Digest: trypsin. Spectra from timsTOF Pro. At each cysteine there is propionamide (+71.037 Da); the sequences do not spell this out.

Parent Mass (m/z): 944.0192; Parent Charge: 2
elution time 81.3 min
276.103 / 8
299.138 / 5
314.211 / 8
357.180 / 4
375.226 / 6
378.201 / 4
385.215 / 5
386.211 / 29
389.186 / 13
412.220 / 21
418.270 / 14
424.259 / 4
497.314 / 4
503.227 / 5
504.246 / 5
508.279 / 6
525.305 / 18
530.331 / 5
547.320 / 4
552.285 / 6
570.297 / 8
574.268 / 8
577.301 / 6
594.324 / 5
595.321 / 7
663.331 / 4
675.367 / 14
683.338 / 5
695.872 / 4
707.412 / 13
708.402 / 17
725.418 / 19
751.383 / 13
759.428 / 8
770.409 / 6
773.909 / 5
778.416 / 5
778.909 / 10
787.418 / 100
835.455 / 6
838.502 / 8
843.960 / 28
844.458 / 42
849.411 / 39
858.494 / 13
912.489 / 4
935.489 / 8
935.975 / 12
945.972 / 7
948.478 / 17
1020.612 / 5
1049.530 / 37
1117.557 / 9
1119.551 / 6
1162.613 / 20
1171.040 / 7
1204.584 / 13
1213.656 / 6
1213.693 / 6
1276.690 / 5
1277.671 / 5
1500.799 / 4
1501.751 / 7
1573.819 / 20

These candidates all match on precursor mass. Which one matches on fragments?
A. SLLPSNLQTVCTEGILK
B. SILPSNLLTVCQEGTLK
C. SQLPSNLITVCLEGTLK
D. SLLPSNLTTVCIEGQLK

Candidate B, SILPSNLLTVCQEGTLK.

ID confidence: 0.99
Peaks accounted for: 314.21 b3; 412.22 internal LPSN; 418.27 y4; 525.31 internal PSNLL; 594.32 b6-H2O; 675.37 y6; 707.41 b7-H2O; 708.40 b7-NH3; 725.42 b7; 778.42 y14-H2O^2+; 778.91 y14-NH3^2+; 787.42 y14^2+; 835.46 y15-NH3^2+; 838.50 b8; 843.96 y15^2+; 844.46 y15^2+ 13C; 849.41 y7; 948.48 y8; 1020.61 b10-H2O; 1049.53 y9; 1162.61 y10; 1573.82 y14
Likely interfering peptide: M[+15.9949]QINAEEVVVGDLVEVK [z=2] - 276.10 b2; 375.23 y3; 389.19 b3; 503.23 b4; 574.27 b5; 759.43 y7; 858.49 y8